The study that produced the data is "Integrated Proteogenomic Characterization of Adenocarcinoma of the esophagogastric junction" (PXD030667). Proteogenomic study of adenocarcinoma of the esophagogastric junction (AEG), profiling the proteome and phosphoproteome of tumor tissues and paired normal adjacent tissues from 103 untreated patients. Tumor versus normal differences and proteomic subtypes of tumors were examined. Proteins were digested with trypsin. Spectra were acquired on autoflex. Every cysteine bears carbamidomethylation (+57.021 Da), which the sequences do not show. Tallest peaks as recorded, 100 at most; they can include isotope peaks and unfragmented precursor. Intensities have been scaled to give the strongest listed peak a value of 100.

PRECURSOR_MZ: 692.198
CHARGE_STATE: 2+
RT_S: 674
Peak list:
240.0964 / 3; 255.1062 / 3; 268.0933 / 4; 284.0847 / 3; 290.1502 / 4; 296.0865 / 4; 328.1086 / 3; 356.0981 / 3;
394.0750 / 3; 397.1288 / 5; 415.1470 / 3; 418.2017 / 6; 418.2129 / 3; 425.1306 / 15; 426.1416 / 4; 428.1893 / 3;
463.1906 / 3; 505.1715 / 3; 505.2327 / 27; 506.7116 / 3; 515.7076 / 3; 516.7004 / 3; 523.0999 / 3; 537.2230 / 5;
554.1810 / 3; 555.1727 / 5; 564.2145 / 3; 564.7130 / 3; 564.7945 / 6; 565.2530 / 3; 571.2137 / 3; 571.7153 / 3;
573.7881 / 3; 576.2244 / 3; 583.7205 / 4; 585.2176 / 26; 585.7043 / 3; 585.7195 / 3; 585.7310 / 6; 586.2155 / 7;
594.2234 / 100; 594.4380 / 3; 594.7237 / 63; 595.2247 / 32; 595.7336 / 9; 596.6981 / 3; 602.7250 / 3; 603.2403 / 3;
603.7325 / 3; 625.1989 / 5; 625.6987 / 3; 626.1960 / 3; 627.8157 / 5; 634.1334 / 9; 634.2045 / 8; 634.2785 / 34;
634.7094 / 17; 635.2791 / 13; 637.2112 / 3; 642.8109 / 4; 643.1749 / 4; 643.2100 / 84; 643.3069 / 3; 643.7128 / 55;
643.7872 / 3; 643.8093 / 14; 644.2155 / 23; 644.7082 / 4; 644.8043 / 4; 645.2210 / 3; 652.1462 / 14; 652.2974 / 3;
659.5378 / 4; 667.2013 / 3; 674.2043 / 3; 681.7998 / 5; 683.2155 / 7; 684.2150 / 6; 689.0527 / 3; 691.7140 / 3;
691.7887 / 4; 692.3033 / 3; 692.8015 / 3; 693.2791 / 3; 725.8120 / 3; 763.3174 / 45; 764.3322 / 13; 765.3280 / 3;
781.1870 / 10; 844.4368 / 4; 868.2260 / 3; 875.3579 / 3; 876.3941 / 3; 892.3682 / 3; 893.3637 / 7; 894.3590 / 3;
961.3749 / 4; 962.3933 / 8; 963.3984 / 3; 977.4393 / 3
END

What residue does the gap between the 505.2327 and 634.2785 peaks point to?
Between the peaks lies a gap of 129.0458, matching glutamate (E), for which the residue mass is 129.0426.

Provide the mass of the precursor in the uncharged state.
1382.381 Da, the result of (m/z minus 1.00728) times 2.

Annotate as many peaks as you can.
290.1502 y(2)+ +DR, 418.2017 y(3)+ +Q, 505.2327 y(4)+ +S, 634.2785 y(5)+ +E, 763.3174 y(6)+ +E, 892.3682 y(7)+ +E, 961.3749 y(8)-H3PO4+, 523.0999 b(4)-H3PO4+, 652.1462 b(5)-H3PO4+, 781.1870 b(6)-H3PO4+, 868.2260 b(7)-H3PO4+, 643.2100 parent-H3PO4++, 635.2791 y(5)+ isotope, 643.7128 parent-H3PO4++ isotope, 644.2155 parent-H3PO4++ 2nd isotope

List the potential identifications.
(ac)-S(ph)DS(ph)EEESQDR (0.99)